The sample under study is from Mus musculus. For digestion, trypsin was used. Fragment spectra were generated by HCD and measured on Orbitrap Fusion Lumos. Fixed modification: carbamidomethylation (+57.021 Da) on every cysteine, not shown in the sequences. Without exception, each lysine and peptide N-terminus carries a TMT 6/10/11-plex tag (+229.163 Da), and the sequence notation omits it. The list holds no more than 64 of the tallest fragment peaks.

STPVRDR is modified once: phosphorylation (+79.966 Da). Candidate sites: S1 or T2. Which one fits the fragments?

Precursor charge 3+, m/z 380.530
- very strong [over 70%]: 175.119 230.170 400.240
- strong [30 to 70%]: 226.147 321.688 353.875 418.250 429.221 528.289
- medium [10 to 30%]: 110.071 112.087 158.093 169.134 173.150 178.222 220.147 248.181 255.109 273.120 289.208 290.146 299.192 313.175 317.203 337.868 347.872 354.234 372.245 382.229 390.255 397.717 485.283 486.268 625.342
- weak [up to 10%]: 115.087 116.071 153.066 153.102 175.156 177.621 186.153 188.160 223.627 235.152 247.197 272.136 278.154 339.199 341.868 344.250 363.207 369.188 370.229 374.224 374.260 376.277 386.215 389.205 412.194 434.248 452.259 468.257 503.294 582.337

T2 fits b1 at 317.203 and y6 2+ at 412.194; the alternative, S1, fails to. Site: T2. Peptide: ST(+79.97)PVRDR.

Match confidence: confident, 99%
Fragment matches: {"y1": 175.119, "y2": 290.146, "y3 2+": 223.627, "y5 2+": 321.688, "y6 2+": 412.194, "b1": 317.203, "y1-NH3": 158.093, "y2-H2O": 272.136, "y2-NH3": 273.120, "y3-NH3": 429.221, "y4-NH3": 528.289, "y5-NH3": 625.342, "y5-NH3 2+": 313.175, "y6-H3PO4 2+": 363.207, "b2-H3PO4": 400.240, "b6-H3PO4 2+": 434.248, "a1": 289.208, "prec-H3PO4 3+": 347.872, "internal-PVRD": 468.257, "imm(R-NH3)": 112.087, "cleaved tag": 230.170}